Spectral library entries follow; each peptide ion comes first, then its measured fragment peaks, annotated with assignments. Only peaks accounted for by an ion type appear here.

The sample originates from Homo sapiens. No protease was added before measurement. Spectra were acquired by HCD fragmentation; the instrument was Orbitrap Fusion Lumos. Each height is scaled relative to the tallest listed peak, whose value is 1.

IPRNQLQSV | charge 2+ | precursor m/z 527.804
118.086 (0.17) = y1
183.150 (0.05) = a2
187.108 (0.08) = y2-H2O
205.118 (0.65) = y2
242.151 (0.07) = internal-QL
305.176 (0.25) = b5++
315.166 (0.18) = y3-H2O
316.151 (0.10) = y3-NH3
333.177 (0.09) = y3
361.719 (0.13) = b6++
367.246 (0.05) = b3
417.236 (0.04) = b7-NH3++
425.748 (0.25) = b7++
428.251 (0.11) = y4-H2O
460.260 (0.06) = b8-H2O++
460.751 (0.08) = b8-NH3++
462.257 (0.05) = y8-H2O++
462.749 (0.11) = y8-NH3++
469.264 (0.10) = b8++
471.261 (0.12) = y8++
496.260 (0.07) = internal-PRNQ
518.798 (0.08) = p-H2O++
581.355 (0.05) = a5
592.323 (0.04) = b5-NH3
609.347 (0.65) = b5
694.437 (0.30) = a6
722.431 (0.90) = b6
737.406 (0.40) = internal-PRNQLQ
822.497 (0.17) = a7
833.467 (0.05) = b7-NH3
844.464 (0.11) = y7
850.490 (1.00) = b7
919.515 (0.06) = b8-H2O
923.512 (0.06) = y8-H2O
924.493 (0.17) = y8-NH3
937.521 (0.11) = b8
941.518 (0.48) = y8
Estimated confidence: secure, 99%

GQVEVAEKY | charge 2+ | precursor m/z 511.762
136.076 (0.54) = Imm-Y
169.061 (0.44) = b2-NH3
182.081 (0.22) = y1
186.087 (1.00) = b2
268.129 (0.06) = b3-NH3
285.156 (0.19) = b3
300.155 (0.08) = internal-EVA
310.176 (0.36) = y2
328.187 (0.05) = internal-VEV
329.183 (0.07) = internal-AEK
396.189 (0.05) = b4-H2O
397.172 (0.05) = b4-NH3
399.224 (0.05) = internal-VEVA
414.200 (0.07) = b4
421.208 (0.09) = y3-H2O
429.197 (0.14) = internal-EVAE
439.219 (0.12) = y3
474.243 (0.06) = y8-H2O++
483.253 (0.05) = y8++
502.757 (0.06) = p-H2O++
503.247 (0.05) = p-NH3++
609.325 (0.38) = y5
720.357 (0.16) = y6-H2O
738.367 (0.52) = y6
837.436 (0.69) = y7
948.464 (0.04) = y8-NH3
Estimated confidence: secure, 99%